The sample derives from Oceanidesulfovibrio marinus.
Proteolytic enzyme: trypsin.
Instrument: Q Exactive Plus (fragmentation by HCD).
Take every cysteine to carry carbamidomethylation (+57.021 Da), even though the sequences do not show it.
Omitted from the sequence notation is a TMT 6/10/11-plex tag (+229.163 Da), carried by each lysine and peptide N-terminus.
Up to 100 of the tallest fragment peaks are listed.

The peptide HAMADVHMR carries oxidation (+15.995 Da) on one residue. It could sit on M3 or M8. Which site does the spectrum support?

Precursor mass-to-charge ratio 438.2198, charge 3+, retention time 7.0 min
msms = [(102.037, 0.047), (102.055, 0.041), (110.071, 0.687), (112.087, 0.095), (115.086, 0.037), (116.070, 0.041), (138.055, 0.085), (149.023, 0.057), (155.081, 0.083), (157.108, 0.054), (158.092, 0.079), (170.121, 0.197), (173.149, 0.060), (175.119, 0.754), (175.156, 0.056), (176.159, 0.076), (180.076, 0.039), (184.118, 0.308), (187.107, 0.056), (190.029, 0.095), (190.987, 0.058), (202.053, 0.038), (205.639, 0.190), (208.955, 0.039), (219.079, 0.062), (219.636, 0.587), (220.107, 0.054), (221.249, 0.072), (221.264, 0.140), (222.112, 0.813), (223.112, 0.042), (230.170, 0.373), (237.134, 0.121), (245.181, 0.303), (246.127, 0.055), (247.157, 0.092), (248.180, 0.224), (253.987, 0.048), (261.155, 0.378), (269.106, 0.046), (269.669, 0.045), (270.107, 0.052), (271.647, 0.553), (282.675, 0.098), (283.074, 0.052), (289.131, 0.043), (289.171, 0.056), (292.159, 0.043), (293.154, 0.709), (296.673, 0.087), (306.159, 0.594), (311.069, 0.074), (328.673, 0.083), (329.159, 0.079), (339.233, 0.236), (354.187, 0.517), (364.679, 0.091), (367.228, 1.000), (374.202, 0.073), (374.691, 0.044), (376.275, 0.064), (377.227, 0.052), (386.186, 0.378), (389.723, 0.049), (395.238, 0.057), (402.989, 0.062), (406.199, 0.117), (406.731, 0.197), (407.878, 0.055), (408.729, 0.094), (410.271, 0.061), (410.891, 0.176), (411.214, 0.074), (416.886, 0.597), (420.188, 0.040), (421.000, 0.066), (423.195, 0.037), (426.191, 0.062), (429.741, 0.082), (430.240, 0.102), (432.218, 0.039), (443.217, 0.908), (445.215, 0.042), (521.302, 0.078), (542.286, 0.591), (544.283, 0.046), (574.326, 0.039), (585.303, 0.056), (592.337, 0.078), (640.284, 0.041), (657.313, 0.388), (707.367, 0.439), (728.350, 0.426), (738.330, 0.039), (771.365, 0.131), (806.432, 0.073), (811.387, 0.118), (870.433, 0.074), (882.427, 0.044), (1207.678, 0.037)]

The modification sits at M3, so the peptide is HAM[+15.9949]ADVHMR. The modification must be on M3, not on M8, to fit y3²⁺ at 222.112, b3²⁺ at 293.154 and y3 at 443.217.

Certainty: firm, 99%
Fragment ions: 110.071 = immonium H, 112.087 = immonium R-NH3, 157.108 = y1-H2O, 158.092 = y1-NH3, 175.119 = y1, 184.118 = b1²⁺, 219.079 = int. AM[+15.9949], 219.636 = b2²⁺, 222.112 = y3²⁺, 230.170 = cleaved tag, 237.134 = int. VH, 269.106 = int. HM, 271.647 = y4²⁺, 289.131 = y2-NH3, 293.154 = b3²⁺, 306.159 = y2, 328.673 = b4²⁺, 329.159 = y5²⁺, 339.233 = a1, 364.679 = y6²⁺, 367.228 = b1, 386.186 = b5²⁺, 410.271 = a2, 416.886 = precursor-CH4SO³⁺, 423.195 = int. ADVH, 426.191 = y3-NH3, 432.218 = precursor-H2O³⁺, 443.217 = y3, 521.302 = b3-CH4SO, 542.286 = y4, 585.303 = b3, 592.337 = b4-CH4SO, 640.284 = y5-NH3, 657.313 = y5, 707.367 = b5-CH4SO, 728.350 = y6, 771.365 = b5, 806.432 = b6-CH4SO, 811.387 = y7-CH4SO, 870.433 = b6, 882.427 = y8-CH4SO